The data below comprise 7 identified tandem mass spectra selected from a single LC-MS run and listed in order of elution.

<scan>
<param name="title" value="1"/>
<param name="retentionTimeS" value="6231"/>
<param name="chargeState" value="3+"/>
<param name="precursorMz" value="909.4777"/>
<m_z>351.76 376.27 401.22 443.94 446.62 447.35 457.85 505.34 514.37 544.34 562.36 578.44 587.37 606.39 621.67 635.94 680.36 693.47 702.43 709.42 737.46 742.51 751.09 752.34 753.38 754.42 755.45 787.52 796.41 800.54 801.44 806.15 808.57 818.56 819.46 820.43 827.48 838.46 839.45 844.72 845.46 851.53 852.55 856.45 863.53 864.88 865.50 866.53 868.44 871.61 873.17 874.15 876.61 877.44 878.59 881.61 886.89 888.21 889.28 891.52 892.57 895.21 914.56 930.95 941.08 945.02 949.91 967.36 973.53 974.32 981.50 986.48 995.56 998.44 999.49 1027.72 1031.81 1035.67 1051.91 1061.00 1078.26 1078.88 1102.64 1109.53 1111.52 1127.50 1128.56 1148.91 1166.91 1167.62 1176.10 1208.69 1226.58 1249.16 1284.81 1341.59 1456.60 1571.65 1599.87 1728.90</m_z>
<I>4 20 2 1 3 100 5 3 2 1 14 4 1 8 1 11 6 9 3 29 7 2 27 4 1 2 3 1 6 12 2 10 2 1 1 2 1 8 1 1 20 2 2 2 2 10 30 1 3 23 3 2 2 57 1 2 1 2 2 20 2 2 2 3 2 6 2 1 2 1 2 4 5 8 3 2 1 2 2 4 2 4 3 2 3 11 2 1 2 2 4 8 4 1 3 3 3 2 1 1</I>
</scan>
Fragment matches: 351.76 is b2++ | 376.27 is y1 | 457.85 is b4++ | 505.34 is y2 | 514.37 is b5++ | 578.44 is b6++ | 606.39 is y3 | 635.94 is b7++ | 693.47 is b8++ | 702.43 is b2 | 737.46 is y4 | 751.09 is b9++ | 800.54 is b10++ | 838.46 is y5 | 839.45 is y5 M+1 | 864.88 is b11++ | 914.56 is b4 | 945.02 is b12++ | 986.48 is b13-H2O++ | 995.56 is b13++ | 998.44 is y6 | 999.49 is y6 M+1 | 1027.72 is b5 | 1061.00 is b14++ | 1102.64 is b15-H2O++ | 1109.53 is y7-H2O | 1111.52 is b15++ | 1127.50 is y7 | 1128.56 is y7 M+1 | 1176.10 is b16++ | 1226.58 is y8 | 1341.59 is y9 | 1456.60 is y10 | 1571.65 is y11 | 1599.87 is b10 | 1728.90 is b11
Possible peptides:
* [+229.1629]-K[+229.1629]DVILQDDDVEC[+57.0215]TMTEK[+229.1629] [very strong]

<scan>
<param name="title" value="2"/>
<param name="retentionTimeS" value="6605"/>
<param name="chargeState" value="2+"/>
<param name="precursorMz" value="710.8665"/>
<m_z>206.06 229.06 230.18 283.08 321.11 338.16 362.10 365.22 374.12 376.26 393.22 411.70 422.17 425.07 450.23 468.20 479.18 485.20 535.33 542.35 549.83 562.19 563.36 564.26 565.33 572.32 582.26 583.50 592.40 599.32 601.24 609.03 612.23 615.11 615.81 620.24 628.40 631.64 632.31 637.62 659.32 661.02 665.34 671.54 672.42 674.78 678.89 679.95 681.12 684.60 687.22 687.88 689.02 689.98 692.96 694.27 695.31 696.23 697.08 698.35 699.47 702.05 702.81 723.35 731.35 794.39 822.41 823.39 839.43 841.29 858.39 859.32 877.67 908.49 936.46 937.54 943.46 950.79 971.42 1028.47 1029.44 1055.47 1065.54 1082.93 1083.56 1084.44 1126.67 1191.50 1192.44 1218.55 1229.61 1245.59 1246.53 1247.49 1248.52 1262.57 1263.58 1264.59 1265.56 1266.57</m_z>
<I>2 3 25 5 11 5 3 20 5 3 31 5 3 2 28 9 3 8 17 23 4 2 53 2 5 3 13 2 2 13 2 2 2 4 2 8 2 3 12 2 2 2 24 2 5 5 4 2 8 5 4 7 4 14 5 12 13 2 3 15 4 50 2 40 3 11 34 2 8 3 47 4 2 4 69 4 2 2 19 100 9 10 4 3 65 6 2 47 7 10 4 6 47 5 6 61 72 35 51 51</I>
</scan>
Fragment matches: 321.11 is y2-NH3 | 338.16 is y2 | 365.22 is a1 | 393.22 is b1 | 422.17 is a2 | 450.23 is b2 | 468.20 is y3-NH3 | 485.20 is y3 | 535.33 is a3 | 563.36 is b3 | 564.26 is b3 M+1 | 582.26 is y4-NH3 | 599.32 is y4 | 695.31 is a4 | 698.35 is y5 | 699.47 is y5 M+1 | 702.05 is p-H2O++ | 723.35 is b4 | 794.39 is a5 | 822.41 is b5 | 823.39 is b5 M+1 | 858.39 is y6 | 859.32 is y6 M+1 | 908.49 is a6 | 936.46 is b6 | 937.54 is b6 M+1 | 971.42 is y7 | 1028.47 is y8 | 1029.44 is y8 M+1 | 1065.54 is b7-H2O | 1083.56 is b7 | 1084.44 is b7 M+1 | 1229.61 is b8-NH3 | 1246.53 is b8 | 1247.49 is b8 M+1
Possible peptides:
* [+229.1629]-YGIC[+57.0215]VNFYR [very strong]

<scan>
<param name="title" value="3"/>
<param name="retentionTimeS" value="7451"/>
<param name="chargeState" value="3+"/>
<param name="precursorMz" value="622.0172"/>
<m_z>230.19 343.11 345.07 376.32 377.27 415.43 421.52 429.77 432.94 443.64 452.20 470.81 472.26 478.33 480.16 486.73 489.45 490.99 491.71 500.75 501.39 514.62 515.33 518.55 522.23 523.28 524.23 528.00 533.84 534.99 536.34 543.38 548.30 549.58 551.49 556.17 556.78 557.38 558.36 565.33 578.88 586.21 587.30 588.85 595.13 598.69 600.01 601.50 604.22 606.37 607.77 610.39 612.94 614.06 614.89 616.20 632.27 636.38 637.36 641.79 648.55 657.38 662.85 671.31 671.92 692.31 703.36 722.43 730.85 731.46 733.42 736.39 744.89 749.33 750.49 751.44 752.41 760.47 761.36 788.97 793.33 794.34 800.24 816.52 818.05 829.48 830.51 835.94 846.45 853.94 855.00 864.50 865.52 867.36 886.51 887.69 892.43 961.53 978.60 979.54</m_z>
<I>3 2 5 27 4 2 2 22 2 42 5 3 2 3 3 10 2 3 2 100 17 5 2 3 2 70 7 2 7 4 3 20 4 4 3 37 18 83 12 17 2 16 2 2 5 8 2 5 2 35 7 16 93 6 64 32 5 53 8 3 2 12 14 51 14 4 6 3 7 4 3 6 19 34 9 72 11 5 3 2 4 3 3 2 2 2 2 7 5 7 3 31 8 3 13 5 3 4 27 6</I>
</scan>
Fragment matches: 345.07 is b1 | 376.32 is y1 or y4++ | 443.64 is b5++ | 500.75 is b6++ | 523.28 is y2 | 524.23 is y2 M+1 | 557.38 is b7++ | 586.21 is b3 | 587.30 is b3 M+1 | 614.89 is b8++ | 616.20 is p-H2O+++ | 636.38 is y3 | 637.36 is y3 M+1 | 671.31 is b9++ | 733.42 is y4-H2O | 744.89 is b10++ | 749.33 is b4 | 750.49 is b4 M+1 | 751.44 is y4 | 752.41 is y4 M+1 | 864.50 is y5 | 865.52 is y5 M+1 | 886.51 is b5 | 887.69 is b5 M+1 | 978.60 is y6 | 979.54 is y6 M+1
Possible peptides:
* [+229.1629]-DLQYHNLDLFK[+229.1629] [very strong]

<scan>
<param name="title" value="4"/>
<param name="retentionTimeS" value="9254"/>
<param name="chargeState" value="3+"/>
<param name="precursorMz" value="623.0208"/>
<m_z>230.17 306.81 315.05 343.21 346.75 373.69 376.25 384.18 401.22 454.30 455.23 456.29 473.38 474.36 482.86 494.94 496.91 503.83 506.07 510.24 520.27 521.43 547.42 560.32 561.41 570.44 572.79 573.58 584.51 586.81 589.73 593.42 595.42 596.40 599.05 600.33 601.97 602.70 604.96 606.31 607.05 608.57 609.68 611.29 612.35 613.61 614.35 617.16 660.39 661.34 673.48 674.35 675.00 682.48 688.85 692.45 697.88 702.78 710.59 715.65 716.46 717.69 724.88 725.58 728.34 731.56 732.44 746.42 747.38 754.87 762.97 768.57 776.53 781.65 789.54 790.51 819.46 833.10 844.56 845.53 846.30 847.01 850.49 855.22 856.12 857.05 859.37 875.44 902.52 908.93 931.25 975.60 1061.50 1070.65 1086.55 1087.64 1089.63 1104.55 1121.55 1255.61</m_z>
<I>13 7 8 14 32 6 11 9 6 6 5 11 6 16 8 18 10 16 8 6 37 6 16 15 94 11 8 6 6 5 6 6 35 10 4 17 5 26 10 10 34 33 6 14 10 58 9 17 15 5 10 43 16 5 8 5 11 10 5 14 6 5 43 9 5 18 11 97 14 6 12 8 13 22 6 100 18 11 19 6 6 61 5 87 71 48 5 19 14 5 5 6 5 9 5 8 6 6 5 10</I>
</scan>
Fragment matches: 306.81 is b3++ | 343.21 is b1 | 373.69 is y6++ | 401.22 is y3-H2O | 456.29 is b2 | 496.91 is b6++ | 520.27 is y4 | 521.43 is y4 M+1 | 561.41 is b7++ | 584.51 is a3 | 595.42 is b3-NH3 | 596.40 is b3-NH3 M+1 | 617.16 is p-H2O+++ | 674.35 is b9++ | 692.45 is b4-NH3 | 724.88 is b10++ | 746.42 is y6 | 747.38 is y6 M+1 | 762.97 is y12++ | 781.65 is b11-H2O++ | 789.54 is b5-NH3 | 790.51 is b11++ | 847.01 is b12++ | 875.44 is y7 | 1061.50 is y8 | 1121.55 is b7 | 1255.61 is y10
Possible peptides:
* [+229.1629]-LLRPPWEPETMLR [very strong]

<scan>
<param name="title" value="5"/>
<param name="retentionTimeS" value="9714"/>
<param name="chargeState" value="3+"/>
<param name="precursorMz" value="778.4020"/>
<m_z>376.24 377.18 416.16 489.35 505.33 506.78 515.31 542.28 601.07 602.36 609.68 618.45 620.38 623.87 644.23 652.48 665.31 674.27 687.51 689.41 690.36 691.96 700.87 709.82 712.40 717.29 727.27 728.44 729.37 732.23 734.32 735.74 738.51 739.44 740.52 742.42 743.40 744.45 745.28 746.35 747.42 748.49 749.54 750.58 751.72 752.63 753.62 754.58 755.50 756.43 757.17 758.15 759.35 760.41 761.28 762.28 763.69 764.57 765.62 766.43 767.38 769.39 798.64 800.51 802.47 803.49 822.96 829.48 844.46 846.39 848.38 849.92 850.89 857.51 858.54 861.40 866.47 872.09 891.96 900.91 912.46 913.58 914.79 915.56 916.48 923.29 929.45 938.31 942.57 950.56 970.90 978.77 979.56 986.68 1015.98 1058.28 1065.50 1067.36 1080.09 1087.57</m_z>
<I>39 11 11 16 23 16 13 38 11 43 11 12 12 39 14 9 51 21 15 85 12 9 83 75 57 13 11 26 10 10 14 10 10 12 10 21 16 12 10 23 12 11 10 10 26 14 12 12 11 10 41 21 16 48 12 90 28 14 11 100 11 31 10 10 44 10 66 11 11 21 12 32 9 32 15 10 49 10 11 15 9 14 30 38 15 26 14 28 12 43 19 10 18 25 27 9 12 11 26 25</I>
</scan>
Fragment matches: 506.78 is b7++ | 515.31 is y4 | 542.28 is b8++ | 602.36 is y5 | 623.87 is b9++ | 674.27 is b10++ | 689.41 is y6 | 690.36 is y6 M+1 | 709.82 is b11++ | 739.44 is b4 | 762.28 is y14++ | 766.43 is b12++ | 802.47 is y7 | 803.49 is y7 M+1 | 822.96 is b13++ | 866.47 is y16++ or b14++ | 915.56 is y8 | 916.48 is y8 M+1 | 986.68 is y9 | 1015.98 is b17++ | 1065.50 is b8-H2O | 1080.09 is b18++ | 1087.57 is y10
Possible peptides:
* [+229.1629]-EQDHASDAYTALLSSVLQR [very strong]

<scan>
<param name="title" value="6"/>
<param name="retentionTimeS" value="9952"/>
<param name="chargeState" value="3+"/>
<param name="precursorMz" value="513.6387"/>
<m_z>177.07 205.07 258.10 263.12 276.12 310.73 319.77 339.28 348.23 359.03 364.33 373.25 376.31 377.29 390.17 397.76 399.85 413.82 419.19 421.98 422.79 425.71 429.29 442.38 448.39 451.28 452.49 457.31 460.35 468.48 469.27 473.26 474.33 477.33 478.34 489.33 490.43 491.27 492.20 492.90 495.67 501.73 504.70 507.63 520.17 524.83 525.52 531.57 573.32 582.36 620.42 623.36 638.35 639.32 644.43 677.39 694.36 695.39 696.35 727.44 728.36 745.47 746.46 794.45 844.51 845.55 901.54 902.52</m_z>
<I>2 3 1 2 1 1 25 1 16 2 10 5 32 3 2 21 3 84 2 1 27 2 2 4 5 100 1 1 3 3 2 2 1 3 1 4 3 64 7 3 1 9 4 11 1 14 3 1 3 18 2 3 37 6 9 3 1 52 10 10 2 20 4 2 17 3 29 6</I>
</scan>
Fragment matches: 319.77 is y3++ | 348.23 is y4++ | 364.33 is b5-H2O++ | 373.25 is b5++ | 376.31 is y1 | 377.29 is y1 M+1 | 397.76 is y5++ | 413.82 is b6-H2O++ | 422.79 is b6++ | 442.38 is b7-H2O++ | 448.39 is y6++ | 451.28 is b7++ | 473.26 is y2-H2O | 491.27 is y2 | 492.20 is y2 M+1 | 504.70 is y7++ | 507.63 is p-H2O+++ | 573.32 is b9-H2O++ | 582.36 is b9++ | 620.42 is y3-H2O | 638.35 is y3 | 639.32 is y3 M+1 | 644.43 is b4 | 677.39 is y4-H2O | 695.39 is y4 | 696.35 is y4 M+1 | 727.44 is b5-H2O | 728.36 is b5-H2O M+1 | 745.47 is b5 | 746.46 is b5 M+1 | 794.45 is y5 | 844.51 is b6 | 845.55 is b6 M+1 | 901.54 is b7 | 902.52 is b7 M+1
Possible peptides:
* [+229.1629]-MIGLTVGFDK[+229.1629] [very strong]

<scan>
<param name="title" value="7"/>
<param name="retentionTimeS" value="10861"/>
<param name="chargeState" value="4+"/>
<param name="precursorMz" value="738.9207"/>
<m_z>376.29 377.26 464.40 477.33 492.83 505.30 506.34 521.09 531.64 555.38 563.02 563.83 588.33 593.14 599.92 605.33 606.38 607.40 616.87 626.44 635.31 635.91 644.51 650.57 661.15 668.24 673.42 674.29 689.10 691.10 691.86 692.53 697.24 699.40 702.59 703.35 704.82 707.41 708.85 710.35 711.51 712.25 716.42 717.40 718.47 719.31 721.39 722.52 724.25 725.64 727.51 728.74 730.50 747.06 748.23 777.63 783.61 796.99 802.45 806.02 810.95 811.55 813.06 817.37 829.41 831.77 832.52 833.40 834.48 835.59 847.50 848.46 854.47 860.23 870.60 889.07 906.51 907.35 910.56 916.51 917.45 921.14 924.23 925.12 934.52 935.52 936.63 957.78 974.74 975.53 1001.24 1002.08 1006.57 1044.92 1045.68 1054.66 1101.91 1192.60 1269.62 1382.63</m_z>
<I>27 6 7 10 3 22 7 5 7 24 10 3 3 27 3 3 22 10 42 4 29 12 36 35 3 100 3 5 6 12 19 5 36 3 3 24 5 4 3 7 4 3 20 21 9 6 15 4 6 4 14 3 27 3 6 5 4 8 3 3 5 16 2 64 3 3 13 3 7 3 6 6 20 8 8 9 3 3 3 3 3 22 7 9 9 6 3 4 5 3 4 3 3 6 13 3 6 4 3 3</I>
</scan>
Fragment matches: 376.29 is y1 | 477.33 is a2 | 505.30 is y2 or b2 | 563.02 is b8++ | 588.33 is y3-H2O | 606.38 is y3 | 607.40 is y3 M+1 | 716.42 is y4-H2O | 717.40 is y4-NH3 | 718.47 is y4-NH3 M+1 | 727.51 is a4 | 747.06 is b12++ | 817.37 is y14++ | 847.50 is y5 | 916.51 is y6-H2O | 934.52 is y6 | 935.52 is y6 M+1
Possible peptides:
* [+229.1629]-M[+15.9949]QLHGIAQPVTAVALATASLQTEK[+229.1629] [very strong]

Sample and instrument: Material from Homo sapiens was analysed. The sample: run type: fraction series; strain: Jurkat; material: cells; health: T-cell acute lymphoblastic leukemia cell line; time: 4 hours; tmt channels: vehicle (DMSO) x3, ALV1 1 µM, ALV2 1 µM; fraction: 5. Proteins were cut into peptides with trypsin. Setup: Orbitrap Fusion Lumos, CID. Fragment masses are of low resolution, good to about 0.5 m/z.